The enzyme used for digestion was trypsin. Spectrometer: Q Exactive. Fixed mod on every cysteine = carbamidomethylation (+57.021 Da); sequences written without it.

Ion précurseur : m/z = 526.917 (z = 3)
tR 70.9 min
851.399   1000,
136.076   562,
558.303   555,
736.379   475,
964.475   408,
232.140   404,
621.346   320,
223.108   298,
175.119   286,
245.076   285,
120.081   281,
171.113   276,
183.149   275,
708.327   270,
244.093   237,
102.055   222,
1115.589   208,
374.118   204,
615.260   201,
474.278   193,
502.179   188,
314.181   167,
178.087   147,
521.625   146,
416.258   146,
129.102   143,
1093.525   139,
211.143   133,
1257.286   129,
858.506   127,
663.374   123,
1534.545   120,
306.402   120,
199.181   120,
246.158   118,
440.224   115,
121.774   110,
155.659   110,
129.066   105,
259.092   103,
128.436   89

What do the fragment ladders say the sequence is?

With a charge of 3+, the precursor at m/z 526.917 amounts to 1577.729 Da as a neutral molecule.

y series (read from the C-terminus; start 19.018, water plus a proton):
y1 175.119: +156.101 = R
y2 232.140: +57.021 = G
y? 474.278: +242.138 = a gap that fits E + L/I, or K + N (order open)
y? 621.346: +147.068 = F
y? 736.379: +115.033 = D
y? 851.399: +115.020 = D
y? 964.475: +113.076 = L/I
y? 1093.525: +129.050 = E
Final y -> MH+: 485.21 = a gap, not read here

b series, N-terminal residue first, counted from a proton (1.007):
b2 171.113: +170.106 = a gap that fits A + V, or G + L/I (order open)
b? 615.260: +444.147 = a gap, not read here

Joining the ladders at b 171.113 and y 1093.525: 315.11 = a gap that fits E + W (order open)

Result: (170.106 Da)(315.11 Da)ELDDF(242.138 Da)GR, incomplete where a mass is shown. Mass does not tell L from I, so L stands for either.

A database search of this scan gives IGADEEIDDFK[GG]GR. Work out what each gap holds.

The gap of 170.106 is IG, calculated 170.106.
The gap of 315.11 is ADE, calculated 315.107.
The gap of 242.138 is K[GG], calculated 242.138.
Calculated mass 1577.732 Da; observed 1577.729 Da.

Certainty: secure, 99%
Assigned peaks:
175.119,y1 +R
232.140,y2 +G
474.278,y3 +K[GG]
621.346,y4 +F
736.379,y5 +D
851.399,y6 +D
964.475,y7 +I
1093.525,y8 +E
171.113,b2 +IG
615.260,b6
129.066,internal-GA
244.093,internal-GAD
245.076,internal-DE
259.092,internal-EE
374.118,internal-DEE
102.055,immonium E
120.081,immonium F